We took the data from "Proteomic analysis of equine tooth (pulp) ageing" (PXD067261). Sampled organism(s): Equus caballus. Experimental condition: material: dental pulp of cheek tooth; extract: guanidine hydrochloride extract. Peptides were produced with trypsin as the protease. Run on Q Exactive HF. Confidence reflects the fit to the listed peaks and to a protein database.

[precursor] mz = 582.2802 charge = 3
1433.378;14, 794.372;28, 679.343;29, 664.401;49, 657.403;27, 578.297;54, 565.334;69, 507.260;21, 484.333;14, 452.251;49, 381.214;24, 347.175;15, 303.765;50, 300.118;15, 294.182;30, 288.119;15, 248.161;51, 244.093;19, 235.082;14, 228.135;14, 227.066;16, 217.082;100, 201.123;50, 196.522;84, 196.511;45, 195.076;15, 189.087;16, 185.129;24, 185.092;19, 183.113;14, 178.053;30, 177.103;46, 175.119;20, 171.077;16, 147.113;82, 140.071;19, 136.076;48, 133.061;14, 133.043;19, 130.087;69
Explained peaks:
ion	m/z
y1	147.113
y2	248.161
y4	507.260
y5	578.297
y6	679.343
y7	794.372
b4	347.175
y1-NH3	130.087
internal-SEA	288.119
imm C(cam)	133.043
Match: AAFGLSEAGFDTAC(cam)VTK (prob. 90%)
Elemental formula: C76H117N19O26S; Error: +2.9 ppm; Explained intensity: 28%; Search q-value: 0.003; Protein match: Succinate dehydrogenase [ubiquinone] flavoprotein subunit, mitochondrial (SDHA, A0A3Q2LMT8); Residues: 93-109; Measured neutral mass: 1743.819 Da; Residues the ladder does not order: A1-G4, L5-F10, C14-V15